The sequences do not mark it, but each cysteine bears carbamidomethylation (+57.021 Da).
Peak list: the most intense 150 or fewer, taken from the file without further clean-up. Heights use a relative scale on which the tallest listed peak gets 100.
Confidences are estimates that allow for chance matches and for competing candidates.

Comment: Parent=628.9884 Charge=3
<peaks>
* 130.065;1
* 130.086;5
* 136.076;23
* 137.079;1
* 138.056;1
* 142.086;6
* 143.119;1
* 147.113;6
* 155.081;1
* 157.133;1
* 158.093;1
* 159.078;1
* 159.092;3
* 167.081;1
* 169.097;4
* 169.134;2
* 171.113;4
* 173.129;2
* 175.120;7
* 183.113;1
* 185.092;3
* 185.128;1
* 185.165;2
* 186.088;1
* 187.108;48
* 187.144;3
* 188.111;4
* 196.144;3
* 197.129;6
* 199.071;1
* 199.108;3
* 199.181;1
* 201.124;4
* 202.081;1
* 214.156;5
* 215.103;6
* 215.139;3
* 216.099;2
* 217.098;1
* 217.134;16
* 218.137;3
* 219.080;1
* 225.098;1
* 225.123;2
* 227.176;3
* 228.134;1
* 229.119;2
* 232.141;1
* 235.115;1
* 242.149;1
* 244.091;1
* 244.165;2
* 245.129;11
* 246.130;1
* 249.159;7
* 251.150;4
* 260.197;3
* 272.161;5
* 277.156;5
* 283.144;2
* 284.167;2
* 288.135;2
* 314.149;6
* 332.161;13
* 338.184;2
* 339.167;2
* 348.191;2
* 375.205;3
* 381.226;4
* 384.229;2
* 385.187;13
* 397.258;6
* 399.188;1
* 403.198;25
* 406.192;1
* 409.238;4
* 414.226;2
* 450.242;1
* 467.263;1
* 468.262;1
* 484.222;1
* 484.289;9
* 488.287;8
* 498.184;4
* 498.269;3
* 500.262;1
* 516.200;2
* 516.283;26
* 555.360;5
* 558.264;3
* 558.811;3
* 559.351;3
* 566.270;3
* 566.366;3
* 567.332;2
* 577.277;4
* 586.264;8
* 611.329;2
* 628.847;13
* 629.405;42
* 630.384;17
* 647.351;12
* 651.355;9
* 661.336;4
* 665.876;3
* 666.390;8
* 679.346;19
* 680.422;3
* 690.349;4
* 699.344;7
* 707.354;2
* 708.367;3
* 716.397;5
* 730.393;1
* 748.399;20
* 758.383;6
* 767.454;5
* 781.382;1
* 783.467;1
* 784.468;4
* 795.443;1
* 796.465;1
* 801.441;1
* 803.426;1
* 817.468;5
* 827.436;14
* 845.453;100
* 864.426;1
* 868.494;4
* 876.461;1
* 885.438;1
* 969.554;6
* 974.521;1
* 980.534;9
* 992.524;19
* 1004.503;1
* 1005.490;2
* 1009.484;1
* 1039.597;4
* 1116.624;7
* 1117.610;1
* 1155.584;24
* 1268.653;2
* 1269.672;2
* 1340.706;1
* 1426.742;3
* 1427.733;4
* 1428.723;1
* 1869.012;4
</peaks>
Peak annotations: y1 +K (147.113) | y2 +L (260.197) | y3 +H (397.258) | y4 +S (484.289) | y5 +Y (647.351) | y6 +T (748.399) | y7 +P (845.453) | y8 +F (992.524) | y9 +Y (1155.584) | y10 +I (1268.653) | y12 +SA (1426.742) | b2 +DV (215.103) | y1-NH3 (130.086) | y4-NH3 (467.263) | y7-H2O (827.436) | y7-H2O²⁺ (414.226) | y8-H2O (974.521) | y15-H2O²⁺ (876.461) | a2 (187.108) | int(AI-CO) (157.133) | int(SA) (159.078) | int(VP-CO) (169.134) | int(PT-CO) (171.113) | int(AI) (185.128) | int(VP) (197.129) | int(PT) (199.108) | int(PF-CO) (217.134) | int(SH) (225.098) | int(PF) (245.129) | int(IY-CO) (249.159) | int(HL) (251.150) | int(SAI) (272.161) | int(IY) (277.156) | int(PFS-H2O) (314.149) | int(PFS) (332.161) | int(SHL) (338.184) | int(AIY) (348.191) | int(PFSA) (403.198) | int(PFSAI) (516.283) | int(PTYSH) (586.264) | int(PFSAIY) (679.346) | int(PTYSHL) (699.344) | Imm-Y (136.076) | Imm-Y iso1 (137.079) | a2 iso1 (188.111) | int(PF-CO) iso1 (218.137) | int(PF) iso1 (246.130)
First choice: DVPFSAIYFPTYSHLK - 99%
Modifications: none
Formula: C92H129N19O24
Monoisotopic mass: 1883.9458 Da
Intensity explained: 58%
Bond coverage: 12 of 15
Observed mass: 1883.943 Da
Residues the ladder does not order: D1-V2, P3-F4, S5-A6

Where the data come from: Taxon: Sordaria macrospora. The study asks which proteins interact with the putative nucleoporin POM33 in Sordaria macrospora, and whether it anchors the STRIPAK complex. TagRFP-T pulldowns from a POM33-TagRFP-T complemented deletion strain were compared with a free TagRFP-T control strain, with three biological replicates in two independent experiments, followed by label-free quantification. Sample details: material: mycelium; medium: biomalt maize medium (BMM), liquid; time: 3 days growth; extract: anti-TagRFP-T pulldown, in-gel tryptic digest. The digesting enzyme was trypsin. Data acquired on Q Exactive HF. The peak lists were processed by MaxQuant, which moves fragments of known charge to their 1+ m/z.